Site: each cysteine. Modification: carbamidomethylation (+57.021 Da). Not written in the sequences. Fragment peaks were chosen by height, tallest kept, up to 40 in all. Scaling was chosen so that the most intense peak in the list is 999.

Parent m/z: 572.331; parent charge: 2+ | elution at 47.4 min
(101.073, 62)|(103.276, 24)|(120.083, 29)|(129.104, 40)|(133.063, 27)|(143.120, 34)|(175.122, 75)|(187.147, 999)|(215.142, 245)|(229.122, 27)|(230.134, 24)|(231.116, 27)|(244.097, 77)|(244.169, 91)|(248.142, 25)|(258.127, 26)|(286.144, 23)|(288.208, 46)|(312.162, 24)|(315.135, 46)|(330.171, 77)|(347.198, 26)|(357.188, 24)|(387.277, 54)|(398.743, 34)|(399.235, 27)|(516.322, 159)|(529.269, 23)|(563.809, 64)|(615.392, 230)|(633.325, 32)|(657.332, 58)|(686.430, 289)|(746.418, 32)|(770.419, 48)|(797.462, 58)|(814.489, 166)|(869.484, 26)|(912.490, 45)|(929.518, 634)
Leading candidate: TLDQAVEVLR, probability 99%
Mods: none | Molecular formula: C49H86N14O17 | Bond coverage: 8 of 9 | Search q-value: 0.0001 | From protein: endopeptidase La (BTBSAS_30090, A0A1D2LHV6) | Location: 336-345 | Taxon: Brochothrix thermosphacta | Precursor neutral mass: 1142.647 Da | Residues the ladder does not order: T1-L2
Fragment matches:
immonium Q 101.073
y1 175.122
a2 187.147
b2 215.142
int(LD) 229.122
int(DQ) 244.097
y2 288.208
b3-H2O 312.162
int(DQA) 315.135
b3 330.171
y3 387.277
y7-H2O(2+) 398.743
y7-NH3(2+) 399.235
y4 516.322
b5 529.269
y5 615.392
y6 686.430
y7-NH3 797.462
y7 814.489
y8-NH3 912.490
y8 929.518

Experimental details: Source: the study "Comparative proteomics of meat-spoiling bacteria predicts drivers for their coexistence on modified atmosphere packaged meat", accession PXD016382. Conditions of this sample: material: bacterial cells; medium: meat simulation medium; time: exponential growth phase. Proteins were proteolysed with trypsin. Tandem mass spectra were obtained on Q Exactive HF-X by means of HCD fragmentation.